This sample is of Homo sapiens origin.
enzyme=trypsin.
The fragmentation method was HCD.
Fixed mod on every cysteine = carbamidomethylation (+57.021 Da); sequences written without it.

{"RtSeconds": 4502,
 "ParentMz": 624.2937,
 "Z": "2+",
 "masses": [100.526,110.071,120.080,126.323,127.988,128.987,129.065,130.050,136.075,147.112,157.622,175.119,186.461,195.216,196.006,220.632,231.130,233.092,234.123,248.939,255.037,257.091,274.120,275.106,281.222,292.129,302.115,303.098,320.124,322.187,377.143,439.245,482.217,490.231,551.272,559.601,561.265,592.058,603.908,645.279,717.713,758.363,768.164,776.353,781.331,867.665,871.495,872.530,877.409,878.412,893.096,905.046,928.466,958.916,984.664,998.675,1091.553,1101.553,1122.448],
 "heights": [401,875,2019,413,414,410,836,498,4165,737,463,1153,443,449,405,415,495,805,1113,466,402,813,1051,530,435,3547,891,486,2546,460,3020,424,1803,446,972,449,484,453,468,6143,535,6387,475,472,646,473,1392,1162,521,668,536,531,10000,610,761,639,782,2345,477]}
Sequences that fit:
  (+42.01)-NYGLLYCFR | high, 99%
Modified residues: acetylation on the N-terminus
Precursor mass error: -6.1 ppm
Explained intensity: 61%
Bonds covered: 7 of 8
Order taken from the database: N1-Y2
Peak assignments: 120.080 = imm F | 129.065 = a1 | 136.075 = imm Y | 175.119 = y1 | 292.129 = a2 | 302.115 = b2-H2O | 303.098 = b2-NH3 | 320.124 = b2 | 322.187 = y2 | 377.143 = b3 | 482.217 = y3 | 490.231 = b4 | 645.279 = y4 | 758.363 = y5 | 928.466 = y7